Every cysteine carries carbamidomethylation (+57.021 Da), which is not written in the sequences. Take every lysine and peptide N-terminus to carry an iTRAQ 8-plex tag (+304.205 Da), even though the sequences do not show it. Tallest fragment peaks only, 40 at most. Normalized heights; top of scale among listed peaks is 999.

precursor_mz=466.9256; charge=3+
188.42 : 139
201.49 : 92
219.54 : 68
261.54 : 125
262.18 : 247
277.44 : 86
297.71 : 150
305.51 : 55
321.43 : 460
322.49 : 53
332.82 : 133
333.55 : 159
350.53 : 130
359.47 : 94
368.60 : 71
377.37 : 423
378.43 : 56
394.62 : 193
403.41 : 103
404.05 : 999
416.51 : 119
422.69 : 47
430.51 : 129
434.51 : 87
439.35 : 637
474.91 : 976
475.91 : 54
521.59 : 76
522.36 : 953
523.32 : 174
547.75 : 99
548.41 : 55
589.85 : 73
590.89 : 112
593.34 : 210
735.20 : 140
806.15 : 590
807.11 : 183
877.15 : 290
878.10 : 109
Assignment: EADDAAAK 95%
Modifications: only the fixed ones; Chemical formula: C45[13C]14H99N15[15N]2O21; Calculated monoisotopic mass: 1397.7612 Da; Explained intensity: 65%; Bonds covered: 4 of 7; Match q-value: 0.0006; Neutral mass: 1397.755 Da; Stretches of unproven order: E1-D4
Identified fragments: 261.54 [y2++]; 332.82 [y4++]; 368.60 [b4++]; 394.62 [b5-H2O++]; 404.05 [b5++]; 439.35 [b6++]; 474.91 [b7++]; 522.36 [y2]; 523.32 [y2 iso1]; 593.34 [y3]; 735.20 [b4]; 806.15 [b5]; 807.11 [b5 iso1]; 877.15 [b6]; 878.10 [b6 iso1]

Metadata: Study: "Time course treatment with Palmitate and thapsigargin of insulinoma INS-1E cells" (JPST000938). The sample material stems from Rattus rattus. Enzymatic digestion was performed using trypsin. Acquisition: CID on LTQ Orbitrap Velos. Low-resolution MS/MS; allow 0.5 m/z on fragment masses.